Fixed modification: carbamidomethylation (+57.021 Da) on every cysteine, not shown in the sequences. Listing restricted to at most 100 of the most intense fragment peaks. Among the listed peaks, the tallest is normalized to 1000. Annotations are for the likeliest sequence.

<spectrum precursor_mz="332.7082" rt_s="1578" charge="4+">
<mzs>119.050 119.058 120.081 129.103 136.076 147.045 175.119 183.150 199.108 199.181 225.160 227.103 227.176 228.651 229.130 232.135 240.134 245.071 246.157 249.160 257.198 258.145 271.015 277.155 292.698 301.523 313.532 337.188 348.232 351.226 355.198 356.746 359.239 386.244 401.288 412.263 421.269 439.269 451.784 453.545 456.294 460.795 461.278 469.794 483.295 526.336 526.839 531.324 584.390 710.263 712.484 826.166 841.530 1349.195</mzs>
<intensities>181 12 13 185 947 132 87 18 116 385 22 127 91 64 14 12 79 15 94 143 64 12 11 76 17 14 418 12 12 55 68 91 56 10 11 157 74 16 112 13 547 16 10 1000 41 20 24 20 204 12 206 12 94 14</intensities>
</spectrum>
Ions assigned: y1 = 175.119, y2 = 246.157, y3 = 359.239, y4 = 456.294, y4++ = 228.651, y5 = 584.390, y5++ = 292.698, y6 = 712.484, y6++ = 356.746, y7 = 841.530, y7++ = 421.269, y8++ = 469.794, y8+++ = 313.532, y9++ = 526.336, y9+++ = 351.226, b2 = 277.155, y2-NH3 = 229.130, y4-NH3 = 439.269, y6-NH3++ = 348.232, y7-H2O++ = 412.263, y8-NH3++ = 461.278, a2 = 249.160, PE-CO internal = 199.108, LL-CO internal = 199.181, PE internal = 227.103, LL internal = 227.176, EK-H2O internal = 240.134, KK internal = 257.198, EK internal = 258.145, PEK-H2O internal = 337.188, PEK internal = 355.198, EKK internal = 386.244, PEKK internal = 483.295, Y immonium = 136.076, y9++ M+1 = 526.839
Likeliest peptide: YLLPEKKPLAR, probability 99%
PTMs: none
Chemical formula: C63H106N16O15
Calculated mass: 1326.8024 Da
Mass error: +1.0 ppm
Matched intensity: 87%
Bonds covered: 9 of 10
Protein: Ankyrin repeat domain-containing protein 55 (ANKRD55, Q3KP44)
Position in protein: 416-426
Protein's organism: Homo sapiens
Order not fixed by the main ion series: Y1-L2

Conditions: This one is from Homo sapiens. Peptides were produced with trypsin as the protease. Tandem mass spectra were obtained by HCD.